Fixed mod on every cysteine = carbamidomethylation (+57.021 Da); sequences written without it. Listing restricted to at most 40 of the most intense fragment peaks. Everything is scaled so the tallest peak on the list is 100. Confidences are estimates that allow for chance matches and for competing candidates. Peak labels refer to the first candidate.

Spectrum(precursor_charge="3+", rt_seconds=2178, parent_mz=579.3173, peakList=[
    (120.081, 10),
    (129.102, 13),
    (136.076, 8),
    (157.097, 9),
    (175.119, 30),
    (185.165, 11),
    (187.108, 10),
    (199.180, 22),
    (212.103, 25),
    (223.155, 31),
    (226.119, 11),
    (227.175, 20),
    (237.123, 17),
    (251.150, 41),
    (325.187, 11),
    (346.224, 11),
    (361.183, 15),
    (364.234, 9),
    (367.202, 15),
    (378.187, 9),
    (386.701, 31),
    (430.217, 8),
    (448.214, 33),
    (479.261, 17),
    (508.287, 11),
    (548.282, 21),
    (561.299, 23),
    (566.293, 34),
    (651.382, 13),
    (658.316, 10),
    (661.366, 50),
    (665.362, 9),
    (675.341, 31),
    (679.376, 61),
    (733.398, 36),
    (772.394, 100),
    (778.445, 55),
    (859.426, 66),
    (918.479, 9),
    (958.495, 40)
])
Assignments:
772.394	y_7
859.426	y_8
679.376	b_6
778.445	b_7
661.366	b_6-H2O
251.150	b_2
958.495	y_9
566.293	b_5
448.214	y_4
386.701	y_7²⁺
223.155	a_2
675.341	y_6
175.119	y_1
212.103	internal PN
561.299	y_5
199.180	internal IL-CO
548.282	b_5-H2O
227.175	internal IL
479.261	b_4
361.183	y_3
651.382	a_6
325.187	internal PNL
346.224	b_3-H2O
187.108	internal VS
658.316	y_6-NH3
378.187	y_7-NH3²⁺
364.234	b_3
430.217	y_8²⁺
Top hit: HILDSIVVSPNLSGER
Confidence: 99%
Alternative assignments: none
Mods: none | Precursor mass error: +2.1 ppm | Intensity explained: 84% | Cleavages seen: 13 of 15 | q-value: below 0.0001 | Species: Aliivibrio salmonicida | Observed mass: 1734.930 Da | Stretches of unproven order: H1-I2, G14-E15

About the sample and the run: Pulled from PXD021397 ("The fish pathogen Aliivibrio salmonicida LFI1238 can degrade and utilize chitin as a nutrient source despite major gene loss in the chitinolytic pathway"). In terms of species, the sample is from Aliivibrio salmonicida LFI1238. Conditions of this sample: strain: LFI1238; medium: minimal medium with 1% beta-chitin as sole carbon source; time: mid-exponential phase. The peptides result from digestion with trypsin. The fragmentation method was HCD, and the measurements were made on Q Exactive.